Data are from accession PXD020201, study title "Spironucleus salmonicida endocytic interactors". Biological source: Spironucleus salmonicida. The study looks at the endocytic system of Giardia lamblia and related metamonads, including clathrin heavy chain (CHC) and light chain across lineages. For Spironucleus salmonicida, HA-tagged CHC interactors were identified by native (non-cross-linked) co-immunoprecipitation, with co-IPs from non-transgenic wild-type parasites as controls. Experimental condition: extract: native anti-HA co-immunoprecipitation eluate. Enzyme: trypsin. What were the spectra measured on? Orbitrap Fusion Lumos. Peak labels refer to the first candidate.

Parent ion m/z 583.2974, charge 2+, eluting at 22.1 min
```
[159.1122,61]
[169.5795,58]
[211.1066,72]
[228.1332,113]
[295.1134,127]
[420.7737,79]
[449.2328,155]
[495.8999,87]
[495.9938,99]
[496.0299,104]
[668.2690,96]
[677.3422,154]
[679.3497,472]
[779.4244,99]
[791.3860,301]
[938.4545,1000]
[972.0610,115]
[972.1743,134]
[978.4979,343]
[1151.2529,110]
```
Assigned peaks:
- 211.1066: b(2)-NH3
- 228.1332: b(2)
- 449.2328: y(4)
- 677.3422: y(6)
- 791.3860: y(7)
- 938.4545: y(8)
Sequence: VQFNLDSTNK - 90%
Modifications: none
Calculated mass: 1164.5775 Da
Mass error: +2.4 ppm
Explained intensity: 47%
Cleavages seen: 4 of 9
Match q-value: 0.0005
Protein match: Uncharacterized protein (SS50377_11109, V6M5T4)
Position in protein: 35-44
Taxon: Spironucleus salmonicida
Precursor neutral mass: 1164.580 Da